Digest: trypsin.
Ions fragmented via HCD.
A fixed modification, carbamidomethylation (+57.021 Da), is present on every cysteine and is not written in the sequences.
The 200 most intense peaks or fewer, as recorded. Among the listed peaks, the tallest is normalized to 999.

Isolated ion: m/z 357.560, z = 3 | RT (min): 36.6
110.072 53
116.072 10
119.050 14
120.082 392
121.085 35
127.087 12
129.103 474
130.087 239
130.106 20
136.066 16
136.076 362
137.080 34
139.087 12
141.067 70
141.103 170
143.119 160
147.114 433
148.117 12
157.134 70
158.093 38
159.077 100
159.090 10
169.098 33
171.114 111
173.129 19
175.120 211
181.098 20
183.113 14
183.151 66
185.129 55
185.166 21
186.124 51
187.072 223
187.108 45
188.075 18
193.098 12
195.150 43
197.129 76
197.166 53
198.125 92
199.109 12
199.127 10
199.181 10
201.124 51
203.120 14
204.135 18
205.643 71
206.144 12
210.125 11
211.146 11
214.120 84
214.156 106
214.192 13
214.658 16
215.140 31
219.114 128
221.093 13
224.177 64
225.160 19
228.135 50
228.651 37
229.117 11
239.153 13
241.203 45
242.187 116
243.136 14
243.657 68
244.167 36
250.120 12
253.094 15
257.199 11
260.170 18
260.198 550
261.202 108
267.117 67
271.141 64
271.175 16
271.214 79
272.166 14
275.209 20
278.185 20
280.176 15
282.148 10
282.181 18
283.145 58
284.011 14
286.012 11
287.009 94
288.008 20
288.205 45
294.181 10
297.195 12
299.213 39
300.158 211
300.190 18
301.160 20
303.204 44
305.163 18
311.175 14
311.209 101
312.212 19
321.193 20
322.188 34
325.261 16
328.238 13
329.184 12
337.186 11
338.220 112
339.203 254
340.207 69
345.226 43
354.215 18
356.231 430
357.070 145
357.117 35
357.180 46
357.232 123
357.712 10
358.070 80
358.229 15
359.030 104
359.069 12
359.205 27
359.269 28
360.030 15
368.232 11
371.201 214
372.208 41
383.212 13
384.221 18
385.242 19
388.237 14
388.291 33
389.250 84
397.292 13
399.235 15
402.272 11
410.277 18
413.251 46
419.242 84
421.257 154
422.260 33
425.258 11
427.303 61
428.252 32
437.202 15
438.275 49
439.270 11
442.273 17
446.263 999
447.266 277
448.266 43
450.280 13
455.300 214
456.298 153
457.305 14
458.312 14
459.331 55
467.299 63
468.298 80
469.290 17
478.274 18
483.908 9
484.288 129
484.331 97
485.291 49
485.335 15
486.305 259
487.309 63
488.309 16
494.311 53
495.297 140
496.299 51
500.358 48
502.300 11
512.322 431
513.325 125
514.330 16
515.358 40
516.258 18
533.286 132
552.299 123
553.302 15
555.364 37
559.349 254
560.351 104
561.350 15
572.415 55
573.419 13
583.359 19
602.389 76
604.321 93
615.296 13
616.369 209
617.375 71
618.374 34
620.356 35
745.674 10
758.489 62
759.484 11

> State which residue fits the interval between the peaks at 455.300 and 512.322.
The residue matching the gap of 57.022 is glycine (G), residue mass 57.021.

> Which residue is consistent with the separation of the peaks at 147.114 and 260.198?
The residue matching the gap of 113.084 is leucine or isoleucine (L/I), residue mass 113.084.

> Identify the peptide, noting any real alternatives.
KINVGIGEIK
Conf.: 99%

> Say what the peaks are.
147.114 -> y1, 260.198 -> y2, 446.263 -> y4, 559.349 -> y5, 280.176 -> y5²⁺, 616.369 -> y6, 239.153 -> y7³⁺, 242.187 -> b2, 455.300 -> b4, 512.322 -> b5, 129.103 -> y1-H2O, 130.087 -> y1-NH3, 428.252 -> y4-H2O, 271.175 -> y5-H2O²⁺, 224.177 -> b2-H2O, 225.160 -> b2-NH3, 338.220 -> b3-H2O, 339.203 -> b3-NH3, 438.275 -> b4-NH3, 494.311 -> b5-H2O, 495.297 -> b5-NH3, 214.192 -> a2, 328.238 -> a3, 427.303 -> a4, 228.135 -> internal-GIG, 271.141 -> internal-NVG, 282.148 -> internal-IGE-H2O, 300.158 -> internal-IGE, 357.180 -> internal-GIGE, 130.106 -> y1-H2O isotope, 148.117 -> y1 isotope, 261.202 -> y2 isotope, 301.160 -> internal-IGE isotope, 340.207 -> b3-NH3 isotope, 447.266 -> y4 isotope, 448.266 -> y4 2nd isotope, 496.299 -> b5-NH3 isotope, 513.325 -> b5 isotope, 514.330 -> b5 2nd isotope, 560.351 -> y5 isotope, 561.350 -> y5 2nd isotope, 617.375 -> y6 isotope, 618.374 -> y6 2nd isotope